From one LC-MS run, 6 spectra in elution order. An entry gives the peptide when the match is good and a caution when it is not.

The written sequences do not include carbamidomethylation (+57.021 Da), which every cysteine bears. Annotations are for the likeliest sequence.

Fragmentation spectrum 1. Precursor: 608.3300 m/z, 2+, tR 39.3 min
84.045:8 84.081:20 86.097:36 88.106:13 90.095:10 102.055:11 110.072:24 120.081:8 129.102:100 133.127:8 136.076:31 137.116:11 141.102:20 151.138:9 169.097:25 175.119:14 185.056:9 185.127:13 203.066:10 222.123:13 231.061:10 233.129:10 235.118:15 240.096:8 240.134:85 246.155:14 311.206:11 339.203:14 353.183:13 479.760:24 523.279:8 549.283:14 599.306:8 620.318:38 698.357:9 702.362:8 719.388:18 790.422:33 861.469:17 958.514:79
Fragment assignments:
240.134: b(2)-H2O
958.514: y(10)
620.318: y(6)
790.422: y(8)
169.097: PA internal
479.760: y(10)++
141.102: PA-CO internal
84.081: imm(K-NH3)
719.388: y(7)
861.469: y(9)
175.119: y(1)
549.283: y(5)
246.155: y(2)
339.203: PAAV internal
102.055: a(1)
84.045: imm(E-H2O)
702.362: y(7)-NH3
Candidate peptides: {"EKPAAVATAMAR": "99%"}
Chemical formula: C51H90N16O16S
Taxon: Homo sapiens

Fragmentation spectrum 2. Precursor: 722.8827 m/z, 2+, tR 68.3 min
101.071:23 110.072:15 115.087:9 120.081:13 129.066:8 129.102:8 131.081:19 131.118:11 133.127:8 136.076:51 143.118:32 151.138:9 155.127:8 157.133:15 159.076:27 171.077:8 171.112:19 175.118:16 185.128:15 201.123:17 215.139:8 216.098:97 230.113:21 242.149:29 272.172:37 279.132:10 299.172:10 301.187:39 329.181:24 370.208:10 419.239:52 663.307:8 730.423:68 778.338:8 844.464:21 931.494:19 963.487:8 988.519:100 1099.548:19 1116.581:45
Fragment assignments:
988.519: y(9)
216.098: b(3)
730.423: y(6)
419.239: y(3)
1116.581: y(10)
301.187: a(4)
272.172: y(2)
143.118: GL-CO internal
242.149: LQ internal
159.076: b(2)
329.181: b(4)
101.071: imm(Q)
844.464: y(7)
171.112: GL internal
131.081: a(2)
931.494: y(8)
1099.548: y(10)-NH3
175.118: y(1)
120.081: imm(F)
299.172: GLQ internal
370.208: AGLQ internal
215.139: TI internal
129.066: AG internal
Candidate peptides: {"SAGLQGSNPTIFPR": "99%"}
Chemical formula: C63H101N19O20
Taxon: Homo sapiens

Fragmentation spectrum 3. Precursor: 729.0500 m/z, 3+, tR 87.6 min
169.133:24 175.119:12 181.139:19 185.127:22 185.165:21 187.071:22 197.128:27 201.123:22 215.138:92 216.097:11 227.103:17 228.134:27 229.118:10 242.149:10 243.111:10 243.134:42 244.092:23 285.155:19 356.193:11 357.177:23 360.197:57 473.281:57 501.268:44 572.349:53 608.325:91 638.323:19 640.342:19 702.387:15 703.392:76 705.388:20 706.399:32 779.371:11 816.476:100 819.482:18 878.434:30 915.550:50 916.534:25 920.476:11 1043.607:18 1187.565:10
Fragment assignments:
816.476: y(8)
703.392: y(7)
473.281: y(5)
360.197: y(4)
572.349: y(6)
915.550: y(9)
197.128: b(2)
169.133: a(2)
1043.607: y(10)
175.119: y(1)
242.149: LGA internal
Candidate peptides: {"VPEEEKDTNVQVLMVLGAGR isolated at M+1": "85%", "VPEEEKDTN(deam)VQVLMVLGAGR": "5%"}
Either deamidation, or the instrument picked a heavier isotope.
Chemical formula: C93H158N26O32S
Taxon: Homo sapiens

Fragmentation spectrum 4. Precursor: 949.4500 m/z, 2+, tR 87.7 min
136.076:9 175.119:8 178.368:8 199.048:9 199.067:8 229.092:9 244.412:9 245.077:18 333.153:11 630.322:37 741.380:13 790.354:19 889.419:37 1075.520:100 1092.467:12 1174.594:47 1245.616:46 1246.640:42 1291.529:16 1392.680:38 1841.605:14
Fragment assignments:
1075.520: y(10)
1174.594: y(11)
1245.616: y(12)
1392.680: y(13)
630.322: y(6)
889.419: y(8)
790.354: y(7)
175.119: y(1)
Candidate peptides: {"GDGQFFAVSVVCPETGAR isolated at M+1": "90%"}
Chemical formula: C82H125N23O27S
Taxon: Homo sapiens

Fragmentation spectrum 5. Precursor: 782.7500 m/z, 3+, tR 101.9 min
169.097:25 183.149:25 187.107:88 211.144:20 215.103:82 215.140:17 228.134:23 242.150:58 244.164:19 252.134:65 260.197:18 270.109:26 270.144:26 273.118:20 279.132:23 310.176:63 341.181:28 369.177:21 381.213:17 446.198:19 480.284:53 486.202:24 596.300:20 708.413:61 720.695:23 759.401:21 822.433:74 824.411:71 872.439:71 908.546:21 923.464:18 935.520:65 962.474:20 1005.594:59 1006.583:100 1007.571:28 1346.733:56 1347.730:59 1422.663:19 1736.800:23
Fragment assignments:
187.107: a(2)
215.103: b(2)
822.433: y(7)
252.134: PAT-H2O internal
935.520: y(8)
310.176: y(2)
1347.730: y(13) isotope
1346.733: y(13)
480.284: y(4)
341.181: PATA internal
270.144: PAT internal
596.300: b(6)-H2O
273.118: SGQ internal
Candidate peptides: {"DVLQSASGQLPATAALNEVGIYK isolated at M+1": "85%", "other": "15%"}
Chemical formula: C103H169N27O35
Taxon: Homo sapiens

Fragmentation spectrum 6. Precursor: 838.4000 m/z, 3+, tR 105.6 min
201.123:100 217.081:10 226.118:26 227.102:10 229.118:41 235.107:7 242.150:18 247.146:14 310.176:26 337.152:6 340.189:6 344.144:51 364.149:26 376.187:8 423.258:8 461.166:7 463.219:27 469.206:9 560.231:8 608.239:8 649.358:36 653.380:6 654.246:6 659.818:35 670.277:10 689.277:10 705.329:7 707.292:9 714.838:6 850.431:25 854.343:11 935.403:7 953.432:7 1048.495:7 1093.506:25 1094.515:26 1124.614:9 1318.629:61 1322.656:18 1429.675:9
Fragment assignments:
201.123: a(2)
1318.629: y(11)
344.144: b(3)
229.118: b(2)
649.358: y(5)
659.818: y(11)++
463.219: LDFS internal
364.149: FSE internal
226.118: QP internal
310.176: y(2)
1094.515: y(9) isotope
850.431: y(7)
1093.506: y(9)
242.150: IQ internal
247.146: FV internal
854.343: b(7)
689.277: b(6)-H2O
227.102: PE internal
217.081: SE internal
670.277: PQNESN internal
1429.675: y(12)-NH3
707.292: b(6)
469.206: PQNE internal
423.258: y(3)
376.187: LDF internal
560.231: b(5)-H2O
953.432: b(8)
935.403: b(8)-H2O
235.107: FS internal
1048.495: b(9)-H2O
340.189: PEL internal
714.838: y(12)-H2O++
Candidate peptides: {"DLDFSEFVIQPQNESNPELYK isolated at M+1": "70%", "DLDFSEFVIQ(deam)PQNESNPELYK": "20%"}
Either deamidation, or the instrument picked a heavier isotope.
Taxon: Homo sapiens

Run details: Origin (species): Homo sapiens. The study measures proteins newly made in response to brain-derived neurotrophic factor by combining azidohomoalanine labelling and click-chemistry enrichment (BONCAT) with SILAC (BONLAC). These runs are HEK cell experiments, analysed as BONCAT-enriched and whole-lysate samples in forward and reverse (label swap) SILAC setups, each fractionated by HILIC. Conditions of this sample: material: cultured cells; fraction: HILIC fraction 10. The proteins had been digested by trypsin. The method of fragmentation was HCD.